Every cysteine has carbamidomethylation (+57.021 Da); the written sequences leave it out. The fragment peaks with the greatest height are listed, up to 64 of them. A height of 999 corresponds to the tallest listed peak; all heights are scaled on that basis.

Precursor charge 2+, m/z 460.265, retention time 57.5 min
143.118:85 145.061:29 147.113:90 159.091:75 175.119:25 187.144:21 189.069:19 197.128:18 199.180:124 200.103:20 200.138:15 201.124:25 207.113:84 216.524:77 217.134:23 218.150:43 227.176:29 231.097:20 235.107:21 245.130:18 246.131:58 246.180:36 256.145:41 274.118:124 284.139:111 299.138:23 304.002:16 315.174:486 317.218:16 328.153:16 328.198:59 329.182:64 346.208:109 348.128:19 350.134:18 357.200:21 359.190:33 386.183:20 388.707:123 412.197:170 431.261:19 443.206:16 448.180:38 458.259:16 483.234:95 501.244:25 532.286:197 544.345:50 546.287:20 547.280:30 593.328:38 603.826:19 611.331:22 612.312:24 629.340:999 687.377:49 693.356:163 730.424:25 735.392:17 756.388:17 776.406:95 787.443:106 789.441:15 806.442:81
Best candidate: ILFDNAVK (0.90)
Modified residues: none
Monoisotopic mass: 918.5175 Da
Matched intensity: 13%
Cleavages seen: 7 of 7
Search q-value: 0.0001
From protein: Asparagine synthetase [glutamine-hydrolyzing] (ASNS, Q1LZA3)
Order not shown by the fragments: none
Peak annotations:
143.118 85 ?
145.061 29 ?
147.113 90 y1
159.091 75 ?
175.119 25 ?
187.144 21 ?
189.069 19 ?
197.128 18 ?
199.180 124 a2
200.103 20 ?
200.138 15 ?
201.124 25 ?
207.113 84 ?
216.524 77 ?
217.134 23 ?
218.150 43 ?
227.176 29 b2
231.097 20 ?
235.107 21 ?
245.130 18 ?
246.131 58 ?
246.180 36 y2
256.145 41 ?
274.118 124 ?
284.139 111 ?
299.138 23 ?
304.002 16 ?
315.174 486 ?
317.218 16 y3
328.153 16 ?
328.198 59 ?
329.182 64 ?
346.208 109 ?
348.128 19 ?
350.134 18 ?
357.200 21 ?
359.190 33 ?
386.183 20 ?
388.707 123 ?
412.197 170 ?
431.261 19 y4
443.206 16 ?
448.180 38 ?
458.259 16 ?
483.234 95 ?
501.244 25 ?
532.286 197 ?
544.345 50 ?
546.287 20 y5
547.280 30 ?
593.328 38 ?
603.826 19 ?
611.331 22 ?
612.312 24 ?
629.340 999 ?
687.377 49 ?
693.356 163 y6
730.424 25 ?
735.392 17 ?
756.388 17 b7-NH3
776.406 95 ?
787.443 106 ?
789.441 15 ?
806.442 81 y7
Probably mixed in: GSFPWQAK (2+), giving b2 145.061, y2 218.150, y3 346.208, y4 532.286, y5 629.340, y6 776.406

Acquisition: The biological source of the sample is Bos taurus. Experimental condition: material: testes parenchyma. Protease for the digest: trypsin. Spectra were recorded on Q Exactive using HCD fragmentation.